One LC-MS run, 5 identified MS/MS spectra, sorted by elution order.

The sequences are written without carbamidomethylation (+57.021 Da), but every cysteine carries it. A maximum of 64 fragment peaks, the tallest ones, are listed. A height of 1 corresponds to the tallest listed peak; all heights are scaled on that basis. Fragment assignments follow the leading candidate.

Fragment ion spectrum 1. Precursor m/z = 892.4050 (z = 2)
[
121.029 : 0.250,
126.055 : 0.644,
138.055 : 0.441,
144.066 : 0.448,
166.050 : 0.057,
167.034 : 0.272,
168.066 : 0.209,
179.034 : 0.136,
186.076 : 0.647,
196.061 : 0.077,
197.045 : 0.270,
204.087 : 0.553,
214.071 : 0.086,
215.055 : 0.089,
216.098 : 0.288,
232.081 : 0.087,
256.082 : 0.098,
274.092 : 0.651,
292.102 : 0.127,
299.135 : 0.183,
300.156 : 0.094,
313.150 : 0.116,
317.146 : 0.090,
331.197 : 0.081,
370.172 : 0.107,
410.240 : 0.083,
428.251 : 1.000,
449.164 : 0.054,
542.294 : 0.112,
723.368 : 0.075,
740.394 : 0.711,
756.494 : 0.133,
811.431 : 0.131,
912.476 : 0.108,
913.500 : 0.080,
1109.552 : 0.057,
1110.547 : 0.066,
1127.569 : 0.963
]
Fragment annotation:
y3 +PSK 331.197
y4 +P 428.251
y5 +N 542.294
y7 +PT 740.394
y8 +A 811.431
y9 +T 912.476
b2 +TN 216.098
b3 +T 317.146
y4-H2O 410.240
y7-NH3 723.368
b3-H2O 299.135
b4-H2O 370.172
ox HexNAc fragment 138.055
ox HexNAc fragment 144.066
ox HexNAc-2H2O 168.066
ox HexNAc-H2O 186.076
ox HexNAc 204.087
ox NeuAc-H2O 274.092
ox NeuAc 292.102
Y0 1127.569
int(PTN) 313.150
Candidate: TNTAPTNPPSK with O-linked sugar of composition HexNAc1Hex1NeuAc1 (+656.228 Da) (unlocalised)
Est. probability: 0.90
Other possibilities: none found

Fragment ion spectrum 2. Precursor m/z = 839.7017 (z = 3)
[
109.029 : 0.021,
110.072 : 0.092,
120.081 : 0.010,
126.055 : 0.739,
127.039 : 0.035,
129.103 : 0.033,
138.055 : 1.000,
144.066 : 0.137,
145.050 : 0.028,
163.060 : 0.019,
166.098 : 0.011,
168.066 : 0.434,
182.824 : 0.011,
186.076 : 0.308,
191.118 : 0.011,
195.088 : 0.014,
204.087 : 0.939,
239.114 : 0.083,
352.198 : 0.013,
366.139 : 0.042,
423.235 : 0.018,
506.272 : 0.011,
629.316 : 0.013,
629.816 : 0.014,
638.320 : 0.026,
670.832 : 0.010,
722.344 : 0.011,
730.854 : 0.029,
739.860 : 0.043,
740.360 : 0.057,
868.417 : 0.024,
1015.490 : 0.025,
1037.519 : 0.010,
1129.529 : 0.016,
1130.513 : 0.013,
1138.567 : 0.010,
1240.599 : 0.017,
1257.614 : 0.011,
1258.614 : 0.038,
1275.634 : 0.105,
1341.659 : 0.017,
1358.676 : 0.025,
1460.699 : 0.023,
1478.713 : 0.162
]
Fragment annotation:
y9 1037.519
y10 +T 1138.567
b2 +HT 239.114
b3 +L 352.198
b4 +A 423.235
b7 +TSE 740.360
b8 +Q 868.417
b9 +F 1015.490
b10 +N 1129.529
y1-H2O 129.103
b5-H2O 506.272
b7-H2O 722.344
ox HexNAc fragment 138.055
ox HexNAc fragment 144.066
ox HexNAc-2H2O 168.066
ox HexNAc-H2O 186.076
ox HexNAc 204.087
ox HexHexNAc 366.139
Y0++ 638.320
Y1++ 739.860
Y0 1275.634
Y1 1478.713
Imm-H 110.072
Imm-F 120.081
Candidate: HTLATSEQFNK, glycosylated (about 1241 Da of glycan, composition uncertain)
Est. probability: 0.90
Other possibilities: none found

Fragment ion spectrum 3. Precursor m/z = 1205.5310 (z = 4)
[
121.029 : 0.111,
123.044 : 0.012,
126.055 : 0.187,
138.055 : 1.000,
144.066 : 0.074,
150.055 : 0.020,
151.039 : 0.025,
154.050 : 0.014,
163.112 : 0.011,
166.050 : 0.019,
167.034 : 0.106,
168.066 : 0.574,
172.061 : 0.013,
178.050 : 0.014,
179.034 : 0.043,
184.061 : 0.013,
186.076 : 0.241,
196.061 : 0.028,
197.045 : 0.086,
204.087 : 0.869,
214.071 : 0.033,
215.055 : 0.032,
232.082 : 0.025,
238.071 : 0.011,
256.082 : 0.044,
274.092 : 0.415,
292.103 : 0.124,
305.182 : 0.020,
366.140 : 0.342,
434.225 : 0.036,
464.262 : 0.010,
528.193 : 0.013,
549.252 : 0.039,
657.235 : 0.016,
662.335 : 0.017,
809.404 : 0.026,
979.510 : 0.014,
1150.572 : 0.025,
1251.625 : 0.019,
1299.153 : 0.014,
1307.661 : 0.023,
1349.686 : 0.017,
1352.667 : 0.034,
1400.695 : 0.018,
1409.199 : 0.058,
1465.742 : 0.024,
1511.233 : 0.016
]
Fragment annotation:
y3 +SAK 305.182
y4 +E 434.225
y5 +D 549.252
y6 +I 662.335
y7 +F 809.404
y9 +GL 979.510
y11 +GN 1150.572
y12 +T 1251.625
y13 +T 1352.667
y14 +L 1465.742
b4 464.262
ox HexNAc fragment 138.055
ox HexNAc fragment 144.066
ox HexNAc-2H2O 168.066
ox HexNAc-H2O 186.076
ox HexNAc 204.087
ox NeuAc-H2O 274.092
ox NeuAc 292.103
ox HexHexNAc 366.140
ox Hex2HexNAc 528.193
ox HexHexNAcNeuAc 657.235
Y0++ 1307.661
Y1++ 1409.199
Candidate: VLN(HexNAc4Hex5NeuAc2)HSDNQLQLTTGNGLFIDESAK
Est. probability: 0.90
Other possibilities: none found
Cleavages seen: 11 of 23

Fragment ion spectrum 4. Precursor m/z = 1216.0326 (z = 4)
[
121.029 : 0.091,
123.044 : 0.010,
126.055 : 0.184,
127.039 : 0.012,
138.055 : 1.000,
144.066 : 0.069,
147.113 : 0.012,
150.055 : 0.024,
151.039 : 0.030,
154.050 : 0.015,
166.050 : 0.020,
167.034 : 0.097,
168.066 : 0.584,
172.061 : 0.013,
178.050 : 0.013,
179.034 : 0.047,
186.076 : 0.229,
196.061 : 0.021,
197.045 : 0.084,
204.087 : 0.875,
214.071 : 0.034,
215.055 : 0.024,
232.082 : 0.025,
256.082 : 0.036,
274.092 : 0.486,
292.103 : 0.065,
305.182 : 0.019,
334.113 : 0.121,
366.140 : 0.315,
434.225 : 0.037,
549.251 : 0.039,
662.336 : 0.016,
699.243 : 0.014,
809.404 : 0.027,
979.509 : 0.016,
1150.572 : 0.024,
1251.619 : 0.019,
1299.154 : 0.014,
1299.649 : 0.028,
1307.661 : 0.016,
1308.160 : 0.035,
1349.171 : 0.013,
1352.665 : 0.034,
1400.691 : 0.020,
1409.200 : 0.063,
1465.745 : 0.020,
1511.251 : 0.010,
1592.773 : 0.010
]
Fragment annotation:
y1 +K 147.113
y3 +SA 305.182
y4 +E 434.225
y5 +D 549.251
y6 +I 662.336
y7 +F 809.404
y9 +GL 979.509
y11 +GN 1150.572
y12 +T 1251.619
y13 +T 1352.665
y14 +L 1465.745
ox HexNAc fragment 138.055
ox HexNAc fragment 144.066
ox HexNAc-2H2O 168.066
ox HexNAc-H2O 186.076
ox HexNAc 204.087
ox NeuAc-H2O 274.092
ox NeuAc 292.103
ox HexHexNAc 366.140
Y0++ 1307.661
Y1++ 1409.200
Y0++ isotope 1308.160
Candidate: VLN(HexNAc5Hex4NeuAc2)HSDNQLQLTTGNGLFIDESAK picked at isotope +1
Est. probability: 0.90
Other possibilities: none found
Cleavages seen: 11 of 23

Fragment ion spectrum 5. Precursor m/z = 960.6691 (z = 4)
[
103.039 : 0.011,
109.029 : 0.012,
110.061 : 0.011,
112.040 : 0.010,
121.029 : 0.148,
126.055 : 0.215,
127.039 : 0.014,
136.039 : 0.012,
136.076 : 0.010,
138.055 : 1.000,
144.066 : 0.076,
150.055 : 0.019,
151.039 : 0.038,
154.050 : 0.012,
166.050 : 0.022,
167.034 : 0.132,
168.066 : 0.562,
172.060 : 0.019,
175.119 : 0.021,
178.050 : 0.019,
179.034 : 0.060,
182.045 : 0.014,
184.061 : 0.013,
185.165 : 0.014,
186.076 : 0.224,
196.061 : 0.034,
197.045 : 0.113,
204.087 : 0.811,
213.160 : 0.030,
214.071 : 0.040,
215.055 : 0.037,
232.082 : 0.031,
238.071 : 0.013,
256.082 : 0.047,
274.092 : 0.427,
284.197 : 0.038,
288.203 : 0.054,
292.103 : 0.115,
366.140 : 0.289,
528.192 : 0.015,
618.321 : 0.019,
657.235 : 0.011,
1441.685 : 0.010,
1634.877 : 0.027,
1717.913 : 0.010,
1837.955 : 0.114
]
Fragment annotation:
y1 +R 175.119
y2 +L 288.203
y5 +SQD 618.321
b2 +VL 213.160
b3 +A 284.197
a2 185.165
ox HexNAc fragment 138.055
ox HexNAc fragment 144.066
ox HexNAc-2H2O 168.066
ox HexNAc-H2O 186.076
ox HexNAc 204.087
ox NeuAc-H2O 274.092
ox NeuAc 292.103
ox HexHexNAc 366.140
ox Hex2HexNAc 528.192
ox HexHexNAcNeuAc 657.235
Y0 1634.877
Y1 1837.955
Imm-Y 136.076
Candidate: VLAITYLN(HexNAc4Hex5NeuAc2)ESQDLR
Est. probability: 0.90
Other possibilities: none found
Cleavages seen: 5 of 13

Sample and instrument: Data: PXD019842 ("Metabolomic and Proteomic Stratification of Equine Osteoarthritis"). Organism: Equus caballus. Sample conditions: material: synovial fluid; extract: native (no depletion). Protease for the digest: trypsin. Tandem mass spectra were obtained on Q Exactive.